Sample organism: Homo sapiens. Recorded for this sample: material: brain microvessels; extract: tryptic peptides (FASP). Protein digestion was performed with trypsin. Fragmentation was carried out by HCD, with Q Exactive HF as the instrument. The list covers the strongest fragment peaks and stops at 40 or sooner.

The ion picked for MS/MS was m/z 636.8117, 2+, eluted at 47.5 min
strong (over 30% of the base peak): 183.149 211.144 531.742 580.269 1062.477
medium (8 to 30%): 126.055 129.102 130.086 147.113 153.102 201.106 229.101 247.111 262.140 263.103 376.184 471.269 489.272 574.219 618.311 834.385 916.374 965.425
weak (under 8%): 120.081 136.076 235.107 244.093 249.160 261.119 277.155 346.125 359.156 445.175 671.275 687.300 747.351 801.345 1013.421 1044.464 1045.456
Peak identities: y1 = 147.11 | y2 = 262.14 | y3 = 376.18 | y4 = 489.27 | y5 = 618.31 | y6 = 747.35 | y7 = 834.39 | y8 = 965.43 | y9 = 1062.48 | y9(2+) = 531.74 | y10(2+) = 580.27 | b2 = 211.14 | y1-H2O = 129.10 | y1-NH3 = 130.09 | y3-NH3 = 359.16 | y9-H2O = 1044.46 | y9-NH3 = 1045.46 | a2 = 183.15 | int(PM-CO) = 201.11 | int(PM) = 229.10 | int(SEE) = 346.13 | int(PMSE) = 445.18 | int(PMSEE) = 574.22 | int(PPMSEE) = 671.28 | int(PMSEEL) = 687.30
Candidates, best first:
  LPPMSEELNDK [almost certain, 99%]
Modifications: none; Calculated monoisotopic mass: 1271.6068 Da; Share of listed intensity explained: 81%; Cleavages seen: 10 of 10; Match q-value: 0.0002; From protein: Laminin subunit alpha-2 (LAMA2, P24043); Residues: 1863-1873; Species: Homo sapiens; Residues the ladder does not order: none